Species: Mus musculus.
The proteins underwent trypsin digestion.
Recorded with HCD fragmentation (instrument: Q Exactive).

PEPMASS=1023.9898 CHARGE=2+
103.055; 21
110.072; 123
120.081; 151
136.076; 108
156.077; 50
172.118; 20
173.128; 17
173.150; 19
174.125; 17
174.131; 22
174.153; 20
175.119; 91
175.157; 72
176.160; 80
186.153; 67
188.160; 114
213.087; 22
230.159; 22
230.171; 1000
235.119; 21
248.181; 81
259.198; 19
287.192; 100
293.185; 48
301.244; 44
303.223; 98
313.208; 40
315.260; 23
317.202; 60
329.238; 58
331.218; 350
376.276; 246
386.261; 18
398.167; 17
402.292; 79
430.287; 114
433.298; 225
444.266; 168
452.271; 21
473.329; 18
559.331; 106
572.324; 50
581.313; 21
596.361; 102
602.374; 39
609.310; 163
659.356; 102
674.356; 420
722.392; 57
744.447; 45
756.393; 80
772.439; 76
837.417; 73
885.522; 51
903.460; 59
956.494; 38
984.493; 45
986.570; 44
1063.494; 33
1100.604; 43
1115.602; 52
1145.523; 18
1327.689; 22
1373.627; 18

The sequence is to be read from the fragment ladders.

The 2+ precursor at m/z 1023.9898 corresponds to a neutral mass of 2045.965 Da.

Starting from water plus a proton (19.018), the y series reads from the C-terminus:
y1 376.276: +357.258 = K(+229.16)
y2 433.298: +57.022 = G
y3 596.361: +163.063 = Y
y4 756.393: +160.032 = C(+57.02)
y5 903.460: +147.067 = F
y6 1063.494: +160.034 = C(+57.02)
y8 1373.627: +310.133 = possibly F + Y
What remains between the final y ion and the whole peptide (MH+)? 673.35 = a stretch of undetermined residues

b series | from N-terminus | start H+ (1.007):
b1 331.218: +330.211 = T with the terminal +229.16
b2 430.287: +99.069 = V
b3 559.331: +129.044 = E
b4 674.356: +115.025 = D
b5 837.417: +163.061 = Y
b6 984.493: +147.076 = F

Match = [TMT6plex]-TVEDYFC[Carbamidomethyl]FC[Carbamidomethyl]YGK[TMT6plex], mass (calc.) = 2045.963 Da.

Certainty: 99%
Peak identities: 120.081 [F immonium], 136.076 [Y immonium], 230.171 [whole tag], 303.223 [a_1], 331.218 [b_1], 376.276 [y_1], 402.292 [a_2], 430.287 [b_2], 433.298 [y_2], 559.331 [b_3], 596.361 [y_3], 674.356 [b_4], 756.393 [y_4], 837.417 [b_5], 903.460 [y_5], 956.494 [a_6], 984.493 [b_6], 1063.494 [y_6], 1373.627 [y_8]